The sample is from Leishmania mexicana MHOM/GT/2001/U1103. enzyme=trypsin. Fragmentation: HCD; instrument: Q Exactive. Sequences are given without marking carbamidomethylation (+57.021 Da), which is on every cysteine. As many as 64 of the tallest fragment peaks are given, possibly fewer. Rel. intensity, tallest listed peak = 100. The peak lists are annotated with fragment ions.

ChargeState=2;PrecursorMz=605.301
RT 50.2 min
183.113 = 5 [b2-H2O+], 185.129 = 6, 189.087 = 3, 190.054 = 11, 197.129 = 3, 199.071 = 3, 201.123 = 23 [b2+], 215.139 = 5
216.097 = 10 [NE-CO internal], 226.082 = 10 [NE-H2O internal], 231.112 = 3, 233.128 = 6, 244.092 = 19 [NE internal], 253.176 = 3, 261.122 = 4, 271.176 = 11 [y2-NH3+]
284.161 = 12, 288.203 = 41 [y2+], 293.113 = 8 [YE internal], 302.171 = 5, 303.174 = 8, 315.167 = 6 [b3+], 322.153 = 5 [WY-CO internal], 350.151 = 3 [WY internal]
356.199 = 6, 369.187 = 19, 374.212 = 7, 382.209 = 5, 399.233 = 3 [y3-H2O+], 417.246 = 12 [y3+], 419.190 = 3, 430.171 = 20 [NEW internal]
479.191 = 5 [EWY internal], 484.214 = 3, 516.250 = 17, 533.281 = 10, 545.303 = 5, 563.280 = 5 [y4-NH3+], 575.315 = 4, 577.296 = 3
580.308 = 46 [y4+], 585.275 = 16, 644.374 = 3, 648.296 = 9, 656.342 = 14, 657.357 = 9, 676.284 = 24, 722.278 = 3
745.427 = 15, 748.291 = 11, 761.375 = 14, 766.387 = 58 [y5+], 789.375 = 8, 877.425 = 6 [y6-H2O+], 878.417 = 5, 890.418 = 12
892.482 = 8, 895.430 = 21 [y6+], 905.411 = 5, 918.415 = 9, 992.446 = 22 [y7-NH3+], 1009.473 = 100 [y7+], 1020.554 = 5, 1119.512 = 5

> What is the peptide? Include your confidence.
TVNEWYELR, 99%

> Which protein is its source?
Centrosomal protein of 97 kDa (LMXM_29_3640, E9B1D8), residues 490 to 498.

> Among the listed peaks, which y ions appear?
y2, y3, y4, y5, y6 and y7.

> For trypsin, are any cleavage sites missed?
No, none.

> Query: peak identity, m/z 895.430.
m/z 895.430 is assigned as y6+, that is, the last 6 residues (EWYELR), charge 1+.